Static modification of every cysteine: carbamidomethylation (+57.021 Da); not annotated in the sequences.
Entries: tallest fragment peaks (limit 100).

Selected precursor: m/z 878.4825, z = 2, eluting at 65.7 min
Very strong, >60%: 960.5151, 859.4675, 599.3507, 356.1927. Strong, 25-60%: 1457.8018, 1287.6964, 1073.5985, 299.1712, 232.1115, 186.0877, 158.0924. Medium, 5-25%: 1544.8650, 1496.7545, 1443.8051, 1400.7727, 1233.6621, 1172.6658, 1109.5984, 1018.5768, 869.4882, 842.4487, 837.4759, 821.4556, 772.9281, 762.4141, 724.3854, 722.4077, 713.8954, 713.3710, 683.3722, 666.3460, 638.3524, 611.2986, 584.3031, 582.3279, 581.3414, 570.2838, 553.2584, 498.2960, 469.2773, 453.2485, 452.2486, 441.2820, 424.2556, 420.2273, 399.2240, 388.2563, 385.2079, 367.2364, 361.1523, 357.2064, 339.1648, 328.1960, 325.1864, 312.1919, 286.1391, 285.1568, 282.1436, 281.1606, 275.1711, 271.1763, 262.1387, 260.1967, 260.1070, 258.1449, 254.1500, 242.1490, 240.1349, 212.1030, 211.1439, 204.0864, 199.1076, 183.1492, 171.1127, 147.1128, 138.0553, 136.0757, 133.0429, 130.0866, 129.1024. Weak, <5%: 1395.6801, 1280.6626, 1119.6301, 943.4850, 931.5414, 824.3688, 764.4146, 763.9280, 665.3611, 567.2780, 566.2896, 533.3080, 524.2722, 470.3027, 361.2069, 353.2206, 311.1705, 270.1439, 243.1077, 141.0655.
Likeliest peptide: NALGIDVLTPYPNLQK, high, 99%
Error: -3.6 ppm
Cleavages seen: 13 of 15
Protein match: glutathione transferase (PSYICH_LOCUS2825, A0A9P0CIJ5)
Location: 164-179
Organism: Psylliodes chrysocephalus
Measured neutral mass: 1754.950 Da
Residues the ladder does not order: N1-A2, P12-N13
Fragment annotation: [(859.4675, "y7"), (599.3507, "y5"), (960.5151, "y8"), (356.1927, "b4"), (299.1712, "b3"), (186.0877, "b2"), (1287.6964, "y11"), (1073.5985, "y9"), (1457.8018, "y13"), (158.0924, "a2"), (399.2240, "LGID internal"), (1172.6658, "y10"), (325.1864, "PNL internal"), (584.3031, "b6"), (683.3722, "b7"), (147.1128, "y1"), (453.2485, "PNLQ internal"), (339.1648, "b4-NH3"), (666.3460, "b7-NH3"), (312.1919, "LTP internal"), (469.2773, "b5"), (582.3279, "y5-NH3"), (1400.7727, "y12"), (282.1436, "b3-NH3"), (441.2820, "a5"), (385.2079, "GIDV internal"), (762.4141, "y6"), (199.1076, "TP internal"), (212.1030, "PN internal"), (286.1391, "GID internal"), (171.1127, "LG internal"), (281.1606, "b3-H2O"), (136.0757, "imm(Y)"), (129.1024, "y1-H2O"), (328.1960, "a4"), (388.2563, "y3"), (258.1449, "y2-NH3"), (271.1763, "a3"), (130.0866, "y1-NH3"), (275.1711, "y2"), (242.1490, "LQ internal"), (452.2486, "b5-NH3"), (869.4882, "parent-H2O^2+"), (943.4850, "y8-NH3"), (567.2780, "b6-NH3"), (566.2896, "b6-H2O"), (665.3611, "b7-H2O")]

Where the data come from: The sample derives from Psylliodes chrysocephalus. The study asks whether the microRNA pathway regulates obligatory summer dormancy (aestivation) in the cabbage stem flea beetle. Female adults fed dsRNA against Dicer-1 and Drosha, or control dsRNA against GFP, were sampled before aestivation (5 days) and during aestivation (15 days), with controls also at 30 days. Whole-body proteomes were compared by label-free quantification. The sample: material: whole body, adult females (pool of 4). The enzyme used for digestion was trypsin. Fragmentation by HCD; spectra measured on Q Exactive.